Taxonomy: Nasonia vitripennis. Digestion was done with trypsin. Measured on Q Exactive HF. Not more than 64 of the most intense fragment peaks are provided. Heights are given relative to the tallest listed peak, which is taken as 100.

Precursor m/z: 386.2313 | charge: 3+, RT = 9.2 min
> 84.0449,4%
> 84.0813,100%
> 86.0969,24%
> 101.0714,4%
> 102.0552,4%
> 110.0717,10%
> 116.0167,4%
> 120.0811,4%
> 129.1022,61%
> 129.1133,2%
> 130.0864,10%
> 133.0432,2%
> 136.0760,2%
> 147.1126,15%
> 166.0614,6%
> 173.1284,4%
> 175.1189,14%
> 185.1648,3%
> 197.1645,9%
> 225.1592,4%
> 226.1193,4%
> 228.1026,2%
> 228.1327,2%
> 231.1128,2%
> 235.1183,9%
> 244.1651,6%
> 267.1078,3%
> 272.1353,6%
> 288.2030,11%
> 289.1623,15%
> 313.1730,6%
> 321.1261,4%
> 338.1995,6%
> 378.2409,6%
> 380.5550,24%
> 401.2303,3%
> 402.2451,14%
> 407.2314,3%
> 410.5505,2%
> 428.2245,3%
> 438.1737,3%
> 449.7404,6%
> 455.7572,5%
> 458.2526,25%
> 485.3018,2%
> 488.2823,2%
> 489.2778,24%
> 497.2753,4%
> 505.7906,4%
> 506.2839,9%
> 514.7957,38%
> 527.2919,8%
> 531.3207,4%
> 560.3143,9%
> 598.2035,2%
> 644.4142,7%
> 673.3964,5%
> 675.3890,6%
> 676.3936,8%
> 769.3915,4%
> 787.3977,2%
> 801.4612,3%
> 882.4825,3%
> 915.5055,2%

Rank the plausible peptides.
1) KLNQLRQEK (confidence 99%)

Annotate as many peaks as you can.
84.0449 imm. E-18
84.0813 imm. K-17
86.0969 imm. L/I
101.0714 imm. Q
102.0552 imm. E
129.1022 y(1)-18
129.1133 imm. R
130.0864 y(1)-17
147.1126 y(1)
225.1592 b(2)-17
380.5550 precursor-17^3
401.2303 y(6)^2
449.7404 y(7)-17^2
458.2526 y(7)^2
497.2753 b(8)-17^2
505.7906 b(8)^2
506.2839 y(8)-17^2
514.7957 y(8)^2
527.2919 int LRQE
560.3143 y(4)
673.3964 y(5)
801.4612 y(6)
915.5055 y(7)